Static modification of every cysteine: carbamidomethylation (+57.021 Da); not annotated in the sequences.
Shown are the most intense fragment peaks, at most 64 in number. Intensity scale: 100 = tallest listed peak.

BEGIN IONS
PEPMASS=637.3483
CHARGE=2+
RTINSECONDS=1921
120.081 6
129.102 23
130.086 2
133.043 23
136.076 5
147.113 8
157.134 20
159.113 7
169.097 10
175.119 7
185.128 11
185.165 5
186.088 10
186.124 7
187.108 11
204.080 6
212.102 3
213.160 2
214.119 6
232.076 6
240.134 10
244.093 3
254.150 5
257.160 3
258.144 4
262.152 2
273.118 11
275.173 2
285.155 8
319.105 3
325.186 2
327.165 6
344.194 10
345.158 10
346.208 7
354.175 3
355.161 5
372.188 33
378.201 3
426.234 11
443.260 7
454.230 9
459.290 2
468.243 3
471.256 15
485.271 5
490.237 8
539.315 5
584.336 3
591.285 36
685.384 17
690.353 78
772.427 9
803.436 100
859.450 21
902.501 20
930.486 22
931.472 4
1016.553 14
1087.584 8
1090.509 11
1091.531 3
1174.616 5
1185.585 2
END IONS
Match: VSANVIVTNNSR
Posterior probability: 99%
PTMs: none
Chemical formula: C52H92N18O19
Matched intensity: 63%
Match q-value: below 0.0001
Taxon: Nasonia vitripennis
Precursor neutral mass: 1272.682 Da
Fragment annotation: 803.436 is y7, 690.353 is y6, 591.285 is y5, 372.188 is b4, 902.501 is y8, 471.256 is b5, 1016.553 is y9, 273.118 is internal SAN, 187.108 is b2, 344.194 is a4, 240.134 is b3-H2O, 169.097 is b2-H2O, 186.088 is internal AN, 454.230 is b5-NH3, 490.237 is y4, 285.155 is internal ANV, 1087.584 is y10, 175.119 is y1, 186.124 is internal NV-CO, 443.260 is a5, 159.113 is a2, 214.119 is internal NV, 355.161 is b4-NH3, 1174.616 is y11, 185.165 is internal VI-CO, 258.144 is b3, 354.175 is b4-H2O, 584.336 is b6, 213.160 is internal VI, 262.152 is y2

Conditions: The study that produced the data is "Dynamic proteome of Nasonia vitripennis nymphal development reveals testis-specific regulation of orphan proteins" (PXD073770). Taxonomy: Nasonia vitripennis. Peptides were generated by digestion with trypsin. These spectra were measured on Q Exactive HF.